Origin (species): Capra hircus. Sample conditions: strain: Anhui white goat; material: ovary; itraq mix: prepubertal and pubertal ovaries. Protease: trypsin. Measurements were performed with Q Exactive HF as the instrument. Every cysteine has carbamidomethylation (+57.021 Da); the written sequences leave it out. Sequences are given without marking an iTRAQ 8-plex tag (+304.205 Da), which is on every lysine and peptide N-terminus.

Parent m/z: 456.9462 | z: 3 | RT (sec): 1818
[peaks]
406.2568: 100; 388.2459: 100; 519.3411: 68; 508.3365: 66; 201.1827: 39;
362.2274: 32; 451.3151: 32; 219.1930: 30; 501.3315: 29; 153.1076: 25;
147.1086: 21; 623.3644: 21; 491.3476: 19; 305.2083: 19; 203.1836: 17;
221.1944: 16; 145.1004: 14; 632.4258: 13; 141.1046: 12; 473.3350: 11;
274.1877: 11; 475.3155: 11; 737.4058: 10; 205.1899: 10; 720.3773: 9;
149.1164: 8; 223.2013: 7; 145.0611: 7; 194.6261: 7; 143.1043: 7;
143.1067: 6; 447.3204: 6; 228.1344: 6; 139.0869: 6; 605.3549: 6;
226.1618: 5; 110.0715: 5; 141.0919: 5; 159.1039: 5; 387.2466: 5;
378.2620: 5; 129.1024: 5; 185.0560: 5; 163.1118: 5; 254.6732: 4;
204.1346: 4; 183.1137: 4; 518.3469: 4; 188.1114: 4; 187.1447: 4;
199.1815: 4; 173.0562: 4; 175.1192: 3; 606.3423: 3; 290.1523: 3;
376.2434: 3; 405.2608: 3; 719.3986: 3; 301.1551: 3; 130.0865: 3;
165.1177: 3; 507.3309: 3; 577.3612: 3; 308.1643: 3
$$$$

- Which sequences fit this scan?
  GLSLADGK [probable]

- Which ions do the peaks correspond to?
  y(1)^2+ at 226.1618 | y(2)^2+ at 254.6732 | intact tag at 305.2083 | a(2) at 447.3204 | y(1) at 451.3151 | b(2) at 475.3155 | y(2) at 508.3365 | y(3)-18 at 605.3549 | y(3)-17 at 606.3423 | y(3) at 623.3644